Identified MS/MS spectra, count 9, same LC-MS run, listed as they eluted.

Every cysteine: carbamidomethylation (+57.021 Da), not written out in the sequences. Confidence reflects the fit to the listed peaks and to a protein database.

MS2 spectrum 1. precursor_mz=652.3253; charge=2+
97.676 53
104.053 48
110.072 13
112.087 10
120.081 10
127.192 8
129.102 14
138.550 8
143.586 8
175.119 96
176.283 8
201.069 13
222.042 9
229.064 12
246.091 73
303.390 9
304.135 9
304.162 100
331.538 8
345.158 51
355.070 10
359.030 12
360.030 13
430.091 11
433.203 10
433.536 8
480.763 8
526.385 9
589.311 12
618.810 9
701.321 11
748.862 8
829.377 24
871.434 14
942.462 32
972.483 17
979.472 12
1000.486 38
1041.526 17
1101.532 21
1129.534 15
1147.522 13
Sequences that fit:
#1 MNVIQEREER | 99%
Cleavages seen: 6 of 9
Protein match: 40S ribosomal protein S4 (LtaPh_1311141, A0A640KBM0)
Annotated peaks:
97.676 53 n/a
104.053 48 imm. M
110.072 13 n/a
112.087 10 imm. R-NH3
120.081 10 n/a
127.192 8 n/a
129.102 14 n/a
138.550 8 n/a
143.586 8 n/a
175.119 96 y1
176.283 8 n/a
201.069 13 n/a
222.042 9 n/a
229.064 12 b2-NH3
246.091 73 b2
303.390 9 n/a
304.135 9 n/a
304.162 100 y2
331.538 8 n/a
345.158 51 b3
355.070 10 n/a
359.030 12 n/a
360.030 13 n/a
430.091 11 n/a
433.203 10 y3
433.536 8 n/a
480.763 8 n/a
526.385 9 n/a
589.311 12 y4
618.810 9 n/a
701.321 11 y5-NH3
748.862 8 n/a
829.377 24 y6-NH3
871.434 14 b7
942.462 32 y7-NH3
972.483 17 n/a
979.472 12 n/a
1000.486 38 b8
1041.526 17 y8-NH3
1101.532 21 a9
1129.534 15 b9
1147.522 13 n/a

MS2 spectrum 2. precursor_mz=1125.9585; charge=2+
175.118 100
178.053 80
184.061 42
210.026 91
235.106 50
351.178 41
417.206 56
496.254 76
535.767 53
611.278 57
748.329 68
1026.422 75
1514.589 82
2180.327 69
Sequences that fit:
#1 FSATENSTTGNDYDHDSYAR | 90%
Cleavages seen: 7 of 19
Protein match: Dead/DEAH box helicase-like protein (LtaPh_0908600, A0A640KF27)
Annotated peaks:
175.118 100 y1
178.053 80 n/a
184.061 42 n/a
210.026 91 n/a
235.106 50 b2
351.178 41 n/a
417.206 56 n/a
496.254 76 y4
535.767 53 n/a
611.278 57 y5
748.329 68 y6
1026.422 75 y8
1514.589 82 y13
2180.327 69 n/a

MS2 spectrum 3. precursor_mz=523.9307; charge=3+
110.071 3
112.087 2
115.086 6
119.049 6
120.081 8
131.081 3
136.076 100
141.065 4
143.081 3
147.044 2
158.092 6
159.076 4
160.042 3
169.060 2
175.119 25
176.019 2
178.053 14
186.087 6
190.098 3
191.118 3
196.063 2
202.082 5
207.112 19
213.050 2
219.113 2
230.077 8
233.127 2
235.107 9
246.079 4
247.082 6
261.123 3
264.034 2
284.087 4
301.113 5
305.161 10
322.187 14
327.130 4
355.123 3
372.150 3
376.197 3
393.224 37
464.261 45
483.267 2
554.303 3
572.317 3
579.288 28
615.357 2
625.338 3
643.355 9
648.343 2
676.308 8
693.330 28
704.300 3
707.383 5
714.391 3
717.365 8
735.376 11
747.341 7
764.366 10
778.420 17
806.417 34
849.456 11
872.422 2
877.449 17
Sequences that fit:
#1 YALRGSSAANDAAFR | 99%
Cleavages seen: 10 of 14
Protein match: Uncharacterized protein (LtaPh_1504100, A0A640KC04)
Annotated peaks:
110.071 3 n/a
112.087 2 imm. R-NH3
115.086 6 int(AA-CO)
119.049 6 n/a
120.081 8 imm. F
131.081 3 int(SA-CO)
136.076 100 imm. Y
141.065 4 int(SA-H2O)
143.081 3 int(AA)
147.044 2 n/a
158.092 6 y1-NH3
159.076 4 int(SA)
160.042 3 n/a
169.060 2 n/a
175.119 25 y1
176.019 2 n/a
178.053 14 n/a
186.087 6 int(AN)
190.098 3 n/a
191.118 3 int(AF-CO)
196.063 2 n/a
202.082 5 int(ND-CO)
207.112 19 a2
213.050 2 n/a
219.113 2 int(AF)
230.077 8 int(ND)
233.127 2 n/a
235.107 9 b2
246.079 4 n/a
247.082 6 n/a
261.123 3 n/a
264.034 2 n/a
284.087 4 n/a
301.113 5 int(AND)
305.161 10 y2-NH3
322.187 14 y2
327.130 4 n/a
355.123 3 n/a
372.150 3 int(AAND)
376.197 3 y3-NH3
393.224 37 y3
464.261 45 y4
483.267 2 n/a
554.303 3 n/a
572.317 3 n/a
579.288 28 y5
615.357 2 n/a
625.338 3 n/a
643.355 9 n/a
648.343 2 b6
676.308 8 y6-NH3
693.330 28 y6
704.300 3 n/a
707.383 5 a7
714.391 3 n/a
717.365 8 b7-H2O
735.376 11 b7
747.341 7 y7-NH3
764.366 10 y7
778.420 17 a8
806.417 34 b8
849.456 11 a9
872.422 2 n/a
877.449 17 b9

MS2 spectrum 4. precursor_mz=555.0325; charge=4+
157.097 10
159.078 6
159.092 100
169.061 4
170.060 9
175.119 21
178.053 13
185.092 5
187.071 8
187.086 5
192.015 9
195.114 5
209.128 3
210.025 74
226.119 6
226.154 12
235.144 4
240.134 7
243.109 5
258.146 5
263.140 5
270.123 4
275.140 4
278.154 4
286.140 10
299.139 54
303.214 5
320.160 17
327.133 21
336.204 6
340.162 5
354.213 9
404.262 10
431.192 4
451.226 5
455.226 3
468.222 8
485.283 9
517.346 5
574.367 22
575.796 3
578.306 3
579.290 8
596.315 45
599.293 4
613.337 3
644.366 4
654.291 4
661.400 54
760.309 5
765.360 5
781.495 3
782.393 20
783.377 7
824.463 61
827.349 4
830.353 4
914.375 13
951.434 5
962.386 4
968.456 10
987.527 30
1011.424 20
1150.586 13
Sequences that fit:
#1 KPQNQWEGVYYYSGITKR | 99%
Cleavages seen: 14 of 17
Protein match: Pentacotripeptide-repeat region of PRORP domain-containing protein (LtaPh_2904451, A0A640KL19)
Annotated peaks:
157.097 10 int(GV)
159.078 6 int(EG-CO)
159.092 100 imm. W
169.061 4 int(EG-H2O)
170.060 9 n/a
175.119 21 y1
178.053 13 n/a
185.092 5 n/a
187.071 8 int(EG)
187.086 5 n/a
192.015 9 n/a
195.114 5 n/a
209.128 3 b2-NH3
210.025 74 n/a
226.119 6 b4-NH3++
226.154 12 b2
235.144 4 int(VY-CO)
240.134 7 int(SGI-H2O)
243.109 5 int(QN)
258.146 5 int(SGI)
263.140 5 int(VY)
270.123 4 n/a
275.140 4 n/a
278.154 4 n/a
286.140 10 int(EGV)
299.139 54 int(YY-CO)
303.214 5 y2
320.160 17 int(GVY)
327.133 21 int(YY)
336.204 6 b3-H2O
340.162 5 int(PQN)
354.213 9 b3
404.262 10 y3
431.192 4 n/a
451.226 5 b4-NH3
455.226 3 n/a
468.222 8 int(PQNQ)
485.283 9 n/a
517.346 5 y4
574.367 22 y5
575.796 3 y9++
578.306 3 b5-H2O
579.290 8 b5-NH3
596.315 45 b5
599.293 4 n/a
613.337 3 n/a
644.366 4 y6-NH3
654.291 4 n/a
661.400 54 y6
760.309 5 n/a
765.360 5 n/a
781.495 3 n/a
782.393 20 b6
783.377 7 n/a
824.463 61 y7
827.349 4 n/a
830.353 4 n/a
914.375 13 n/a
951.434 5 b8-NH3
962.386 4 n/a
968.456 10 b8
987.527 30 y8
1011.424 20 n/a
1150.586 13 y9

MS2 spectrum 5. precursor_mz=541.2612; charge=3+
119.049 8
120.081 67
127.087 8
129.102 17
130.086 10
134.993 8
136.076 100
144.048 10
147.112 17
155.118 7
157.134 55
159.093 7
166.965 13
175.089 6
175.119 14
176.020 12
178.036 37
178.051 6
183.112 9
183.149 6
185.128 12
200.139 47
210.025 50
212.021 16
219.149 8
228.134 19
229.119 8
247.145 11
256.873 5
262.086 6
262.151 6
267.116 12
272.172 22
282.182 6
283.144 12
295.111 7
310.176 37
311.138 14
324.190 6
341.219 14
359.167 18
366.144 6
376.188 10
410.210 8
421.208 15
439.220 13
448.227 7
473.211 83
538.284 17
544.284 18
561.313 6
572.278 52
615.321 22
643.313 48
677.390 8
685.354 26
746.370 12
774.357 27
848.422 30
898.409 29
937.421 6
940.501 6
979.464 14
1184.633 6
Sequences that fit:
#1 RSDNVAMYFVEYK | 99%
Cleavages seen: 10 of 12
Protein match: 50s ribosomal protein L17, putative (LtaPh_1601600, A0A640KIQ7)
Annotated peaks:
119.049 8 n/a
120.081 67 imm. F
127.087 8 n/a
129.102 17 y1-H2O
130.086 10 y1-NH3
134.993 8 n/a
136.076 100 imm. Y
144.048 10 n/a
147.112 17 y1
155.118 7 n/a
157.134 55 n/a
159.093 7 n/a
166.965 13 n/a
175.089 6 n/a
175.119 14 n/a
176.020 12 n/a
178.036 37 n/a
178.051 6 n/a
183.112 9 n/a
183.149 6 n/a
185.128 12 n/a
200.139 47 n/a
210.025 50 n/a
212.021 16 n/a
219.149 8 int(FV-CO)
228.134 19 n/a
229.119 8 int(VE)
247.145 11 int(FV)
256.873 5 n/a
262.086 6 n/a
262.151 6 n/a
267.116 12 int(MY-CO)
272.172 22 n/a
282.182 6 n/a
283.144 12 int(YF-CO)
295.111 7 int(MY)
310.176 37 y2
311.138 14 int(YF)
324.190 6 n/a
341.219 14 n/a
359.167 18 b3
366.144 6 n/a
376.188 10 int(FVE)
410.210 8 int(YFV)
421.208 15 y3-H2O
439.220 13 y3
448.227 7 n/a
473.211 83 b4
538.284 17 y4
544.284 18 a5
561.313 6 n/a
572.278 52 b5
615.321 22 a6
643.313 48 b6
677.390 8 n/a
685.354 26 y5
746.370 12 n/a
774.357 27 b7
848.422 30 y6
898.409 29 n/a
937.421 6 b8
940.501 6 n/a
979.464 14 y7
1184.633 6 n/a

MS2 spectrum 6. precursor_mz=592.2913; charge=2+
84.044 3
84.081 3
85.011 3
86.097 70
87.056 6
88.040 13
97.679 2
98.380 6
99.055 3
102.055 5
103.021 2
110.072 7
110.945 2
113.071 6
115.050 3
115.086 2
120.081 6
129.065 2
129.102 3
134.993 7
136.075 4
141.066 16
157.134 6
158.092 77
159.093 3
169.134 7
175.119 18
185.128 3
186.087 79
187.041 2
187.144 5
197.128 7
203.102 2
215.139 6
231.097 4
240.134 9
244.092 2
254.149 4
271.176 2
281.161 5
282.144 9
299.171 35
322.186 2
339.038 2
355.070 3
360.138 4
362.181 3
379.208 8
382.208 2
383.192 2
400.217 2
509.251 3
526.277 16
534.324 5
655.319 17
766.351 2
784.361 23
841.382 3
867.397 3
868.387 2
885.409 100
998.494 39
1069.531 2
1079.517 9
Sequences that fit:
#1 NAITEEFGFR | 99%
Cleavages seen: 9 of 9
Protein match: GTP-binding protein-like protein (LtaPh_2602600, A0A640KJ98)
Annotated peaks:
84.044 3 imm. E-H2O
84.081 3 n/a
85.011 3 n/a
86.097 70 imm. L/I
87.056 6 a1
88.040 13 n/a
97.679 2 n/a
98.380 6 n/a
99.055 3 n/a
102.055 5 imm. E
103.021 2 n/a
110.072 7 n/a
110.945 2 n/a
113.071 6 n/a
115.050 3 n/a
115.086 2 n/a
120.081 6 imm. F
129.065 2 n/a
129.102 3 n/a
134.993 7 n/a
136.075 4 n/a
141.066 16 n/a
157.134 6 int(AI-CO)
158.092 77 a2
159.093 3 n/a
169.134 7 n/a
175.119 18 y1
185.128 3 int(AI)
186.087 79 b2
187.041 2 n/a
187.144 5 int(IT-CO)
197.128 7 int(IT-H2O)
203.102 2 int(TE-CO)
215.139 6 int(IT)
231.097 4 int(TE)
240.134 9 n/a
244.092 2 n/a
254.149 4 n/a
271.176 2 a3
281.161 5 b3-H2O
282.144 9 b3-NH3
299.171 35 b3
322.186 2 y2
339.038 2 n/a
355.070 3 n/a
360.138 4 int(TEE)
362.181 3 y3-NH3
379.208 8 y3
382.208 2 b4-H2O
383.192 2 b4-NH3
400.217 2 b4
509.251 3 y4-NH3
526.277 16 y4
534.324 5 n/a
655.319 17 y5
766.351 2 y6-H2O
784.361 23 y6
841.382 3 n/a
867.397 3 y7-H2O
868.387 2 y7-NH3
885.409 100 y7
998.494 39 y8
1069.531 2 y9
1079.517 9 n/a

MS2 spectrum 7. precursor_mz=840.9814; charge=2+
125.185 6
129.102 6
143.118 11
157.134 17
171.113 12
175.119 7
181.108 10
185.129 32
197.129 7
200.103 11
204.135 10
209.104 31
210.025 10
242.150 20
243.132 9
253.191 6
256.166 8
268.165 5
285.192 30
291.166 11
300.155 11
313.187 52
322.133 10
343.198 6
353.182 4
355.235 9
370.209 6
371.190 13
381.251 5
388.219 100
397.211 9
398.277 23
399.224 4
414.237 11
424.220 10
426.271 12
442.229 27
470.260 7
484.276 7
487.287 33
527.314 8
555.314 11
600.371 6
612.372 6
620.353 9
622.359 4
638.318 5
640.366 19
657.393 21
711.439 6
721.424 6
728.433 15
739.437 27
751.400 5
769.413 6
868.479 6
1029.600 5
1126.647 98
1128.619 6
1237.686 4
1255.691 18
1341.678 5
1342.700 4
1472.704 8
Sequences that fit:
#1 IAAGLEPSTLAGIVPSGK | 99%
Cleavages seen: 13 of 17
Protein match: Dihydrolipoamide acetyltransferaselike protein (LtaPh_2105601, A0A640KEZ3)
Annotated peaks:
125.185 6 n/a
129.102 6 y1-H2O
143.118 11 int(GL-CO)
157.134 17 a2
171.113 12 int(GL)
175.119 7 n/a
181.108 10 n/a
185.129 32 b2
197.129 7 int(VP)
200.103 11 int(AAG)
204.135 10 y2
209.104 31 n/a
210.025 10 n/a
242.150 20 int(AGL)
243.132 9 int(LE)
253.191 6 n/a
256.166 8 b3
268.165 5 n/a
285.192 30 a4
291.166 11 y3
300.155 11 int(GLE)
313.187 52 b4
322.133 10 n/a
343.198 6 int(TLAG)
353.182 4 n/a
355.235 9 int(LAGI)
370.209 6 y4-H2O
371.190 13 y4-NH3
381.251 5 n/a
388.219 100 y4
397.211 9 int(GLEP)
398.277 23 a5
399.224 4 int(PSTL)
414.237 11 n/a
424.220 10 n/a
426.271 12 b5
442.229 27 n/a
470.260 7 y5-NH3
484.276 7 n/a
487.287 33 y5
527.314 8 n/a
555.314 11 b6
600.371 6 y6
612.372 6 n/a
620.353 9 n/a
622.359 4 n/a
638.318 5 n/a
640.366 19 y7-NH3
657.393 21 y7
711.439 6 n/a
721.424 6 n/a
728.433 15 y8
739.437 27 n/a
751.400 5 n/a
769.413 6 n/a
868.479 6 n/a
1029.600 5 y11
1126.647 98 y12
1128.619 6 n/a
1237.686 4 y13-H2O
1255.691 18 y13
1341.678 5 n/a
1342.700 4 n/a
1472.704 8 n/a

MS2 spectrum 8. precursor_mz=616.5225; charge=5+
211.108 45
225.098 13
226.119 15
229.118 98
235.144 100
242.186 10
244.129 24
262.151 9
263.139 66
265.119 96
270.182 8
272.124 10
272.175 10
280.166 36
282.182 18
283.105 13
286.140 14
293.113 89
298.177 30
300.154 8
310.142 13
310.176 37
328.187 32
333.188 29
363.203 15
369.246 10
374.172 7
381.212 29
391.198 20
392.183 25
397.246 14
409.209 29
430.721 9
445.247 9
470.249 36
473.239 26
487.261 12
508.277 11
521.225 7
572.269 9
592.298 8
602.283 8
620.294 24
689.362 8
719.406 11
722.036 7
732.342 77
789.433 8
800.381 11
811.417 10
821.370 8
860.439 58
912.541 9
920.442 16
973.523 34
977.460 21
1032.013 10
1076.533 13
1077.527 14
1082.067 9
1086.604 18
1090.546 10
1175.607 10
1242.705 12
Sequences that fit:
#1 EVVYEPTVVGELDKYDGVLLKDFHASR | 90%
Cleavages seen: 11 of 26
Protein match: Large ribosomal subunit protein bL21m (LtaPh_1407700, A0A640KH80)
Annotated peaks:
211.108 45 b2-H2O
225.098 13 n/a
226.119 15 n/a
229.118 98 b2
235.144 100 n/a
242.186 10 n/a
244.129 24 n/a
262.151 9 y2
263.139 66 n/a
265.119 96 n/a
270.182 8 int(GVL)
272.124 10 int(DGV)
272.175 10 n/a
280.166 36 int(PTV-H2O)
282.182 18 n/a
283.105 13 n/a
286.140 14 int(VGE)
293.113 89 n/a
298.177 30 int(PTV)
300.154 8 y5-H2O++
310.142 13 n/a
310.176 37 b3-H2O
328.187 32 b3
333.188 29 y3
363.203 15 n/a
369.246 10 n/a
374.172 7 int(VYE-H2O)
381.212 29 n/a
391.198 20 int(KDF)
392.183 25 int(VYE)
397.246 14 int(PTVV)
409.209 29 n/a
430.721 9 y7++
445.247 9 n/a
470.249 36 y4
473.239 26 b4-H2O
487.261 12 y8++
508.277 11 n/a
521.225 7 n/a
572.269 9 n/a
592.298 8 a5
602.283 8 b5-H2O
620.294 24 b5
689.362 8 n/a
719.406 11 n/a
722.036 7 n/a
732.342 77 y6
789.433 8 n/a
800.381 11 b7-H2O
811.417 10 n/a
821.370 8 n/a
860.439 58 y7
912.541 9 n/a
920.442 16 n/a
973.523 34 y8
977.460 21 n/a
1032.013 10 n/a
1076.533 13 n/a
1077.527 14 n/a
1082.067 9 n/a
1086.604 18 y9
1090.546 10 n/a
1175.607 10 n/a
1242.705 12 y11

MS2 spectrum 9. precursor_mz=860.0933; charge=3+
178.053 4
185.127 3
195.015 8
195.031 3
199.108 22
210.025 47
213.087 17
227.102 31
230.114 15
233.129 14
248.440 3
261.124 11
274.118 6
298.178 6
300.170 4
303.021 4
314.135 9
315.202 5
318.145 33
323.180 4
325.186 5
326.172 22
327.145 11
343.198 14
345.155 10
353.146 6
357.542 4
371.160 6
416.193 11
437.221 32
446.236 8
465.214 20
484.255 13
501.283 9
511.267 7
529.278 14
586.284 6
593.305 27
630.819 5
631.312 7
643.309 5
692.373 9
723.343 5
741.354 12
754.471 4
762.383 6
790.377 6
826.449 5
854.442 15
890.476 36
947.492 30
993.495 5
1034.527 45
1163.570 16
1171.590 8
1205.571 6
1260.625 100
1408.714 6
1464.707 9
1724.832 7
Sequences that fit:
#1 WSAALPDIPYGFPESGPTVFAAER | 99%
Cleavages seen: 16 of 23
Protein match: Uncharacterized protein (LtaPh_2009600, A0A640KKF8)
Annotated peaks:
178.053 4 n/a
185.127 3 int(AL)
195.015 8 n/a
195.031 3 n/a
199.108 22 int(PT)
210.025 47 n/a
213.087 17 int(PD)
227.102 31 int(PE)
230.114 15 int(SAA)
233.129 14 int(PY-CO)
248.440 3 n/a
261.124 11 int(PY)
274.118 6 b2
298.178 6 int(PTV)
300.170 4 n/a
303.021 4 n/a
314.135 9 int(PES)
315.202 5 n/a
318.145 33 int(PYG)
323.180 4 n/a
325.186 5 n/a
326.172 22 int(LPD)
327.145 11 b3-H2O
343.198 14 int(SAAL)
345.155 10 b3
353.146 6 n/a
357.542 4 n/a
371.160 6 n/a
416.193 11 b4
437.221 32 n/a
446.236 8 y4
465.214 20 int(PYGF)
484.255 13 n/a
501.283 9 a5
511.267 7 b5-H2O
529.278 14 b5
586.284 6 int(PDIPY)
593.305 27 y5
630.819 5 y12++
631.312 7 n/a
643.309 5 int(PDIPYG)
692.373 9 y6
723.343 5 b7-H2O
741.354 12 b7
754.471 4 n/a
762.383 6 n/a
790.377 6 n/a
826.449 5 a8
854.442 15 b8
890.476 36 y8
947.492 30 y9
993.495 5 n/a
1034.527 45 y10
1163.570 16 y11
1171.590 8 b11
1205.571 6 n/a
1260.625 100 y12
1408.714 6 n/a
1464.707 9 y14
1724.832 7 y16

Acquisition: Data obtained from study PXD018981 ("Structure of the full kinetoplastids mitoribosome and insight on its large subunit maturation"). Species in the dataset: Leishmania tarentolae and Trypanosoma cruzi cruzi. For digestion, trypsin was used. Instrument used: Q Exactive. Fragmentation used: HCD.